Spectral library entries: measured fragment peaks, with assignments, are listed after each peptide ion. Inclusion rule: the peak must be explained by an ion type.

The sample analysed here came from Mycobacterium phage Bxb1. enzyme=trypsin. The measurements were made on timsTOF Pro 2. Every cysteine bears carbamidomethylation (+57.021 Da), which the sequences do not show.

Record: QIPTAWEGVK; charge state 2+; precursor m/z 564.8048
214.1519: 8% = a2
242.1476: 2% = b2
303.1972: 2% = y3
373.1504: 2% = int WEG
432.2430: 5% = y4
444.2329: 30% = y8(2+)
488.2106: 1% = int TAWE
555.7966: 14% = precursor-H2O(2+)
585.2640: 5% = int PTAWE
618.3223: 7% = y5
642.2826: 3% = int PTAWEG
689.3587: 18% = y6
790.4071: 17% = y7
809.3873: 1% = b7-NH3
869.4468: 2% = y8-H2O
887.4564: 100% = y8
Confidence: firm

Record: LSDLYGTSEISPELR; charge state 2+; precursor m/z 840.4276
316.1473: 29% = b3
401.2376: 41% = a4
429.2320: 100% = b4
479.2113: 52% = int SDLY
514.2962: 81% = y4
564.3023: 23% = a5
592.2971: 45% = b5
601.3256: 78% = y5
621.3217: 36% = a6
649.3162: 54% = b6
714.4085: 49% = y6
722.3655: 29% = a7
732.3484: 22% = b7-H2O
750.3619: 20% = b7
831.4215: 46% = precursor-H2O(2+)
843.4509: 47% = y7
912.4746: 12% = y8-H2O
930.4922: 46% = y8
948.4312: 10% = b9-H2O
1031.5292: 63% = y9
1079.5184: 18% = b10
1088.5527: 66% = y10
1089.5544: 86% = y10 13C
1166.5532: 21% = b11
1251.6210: 44% = y11
Confidence: firm

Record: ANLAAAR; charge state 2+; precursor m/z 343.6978
228.1335: 1% = int NL
229.1278: 6% = y2-NH3
246.1538: 3% = y2
256.1635: 2% = int LAA
300.1646: 9% = y3-NH3
317.1912: 49% = y3
352.1984: 1% = b4-H2O
353.1778: 2% = b4-NH3
370.2083: 2% = b4
371.2016: 4% = y4-NH3
388.2284: 97% = y4
424.2219: 1% = b5-NH3
484.2841: 6% = y5-NH3
501.3113: 100% = y5
598.3293: 23% = y6-NH3
615.3563: 24% = y6
Confidence: good

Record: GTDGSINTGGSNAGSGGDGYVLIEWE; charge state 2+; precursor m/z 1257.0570
316.1253: 11% = y2-H2O
317.1095: 10% = int SGGD
334.1360: 51% = y2
429.2101: 9% = int IEW
445.1673: 35% = y3-H2O
455.2836: 4% = int VLIE
463.1781: 100% = y3
513.2263: 5% = b6-H2O
531.2374: 9% = b6
558.2465: 10% = y4-H2O
576.2635: 48% = y4
645.2856: 8% = b7
689.3439: 54% = y5
729.3019: 7% = b8-NH3
746.3265: 15% = b8
788.4151: 30% = y6
803.3461: 6% = b9
1061.4495: 7% = b12
1132.4846: 12% = b13
1172.4777: 6% = b14-NH3
1189.4991: 4% = b14
1248.0540: 12% = precursor-H2O(2+)
1248.5433: 21% = precursor-NH3(2+)
1276.5308: 12% = b15
1381.6144: 7% = y13
Confidence: firm